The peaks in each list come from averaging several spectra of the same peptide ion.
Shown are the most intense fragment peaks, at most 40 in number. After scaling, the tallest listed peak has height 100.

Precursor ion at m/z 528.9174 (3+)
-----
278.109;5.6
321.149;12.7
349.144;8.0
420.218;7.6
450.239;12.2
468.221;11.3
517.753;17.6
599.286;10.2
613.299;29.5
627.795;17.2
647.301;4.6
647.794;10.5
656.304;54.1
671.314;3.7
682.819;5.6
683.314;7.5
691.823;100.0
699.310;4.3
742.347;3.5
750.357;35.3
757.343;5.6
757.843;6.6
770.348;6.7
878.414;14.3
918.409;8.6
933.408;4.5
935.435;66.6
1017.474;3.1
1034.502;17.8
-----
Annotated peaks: y3 +FQR 450.239; y4 +Y 613.299; y5 +H 750.357; y6 +Q 878.414; y7 +G 935.435; y7 2+ 468.221; y8 +V 1034.502; y8 2+ 517.753; y9 2+ +Y 599.286; y10 2+ +G 627.795; y11 2+ +G 656.304; y12 2+ +A 691.823; y13 2+ +M 757.343; y7-NH3 918.409; y8-NH3 1017.474; y11-NH3 2+ 647.794; y12-NH3 2+ 683.314; int(GGY) 278.109; int(AGGY) 349.144; y13 2+ isotope 757.843
Candidates, best first:
1. AMAGGYVGQHYFQR, probability 99%
Elemental formula: C71H101N21O19S

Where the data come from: The biological source of the sample is Zea mays. Fragment ions were generated by CID.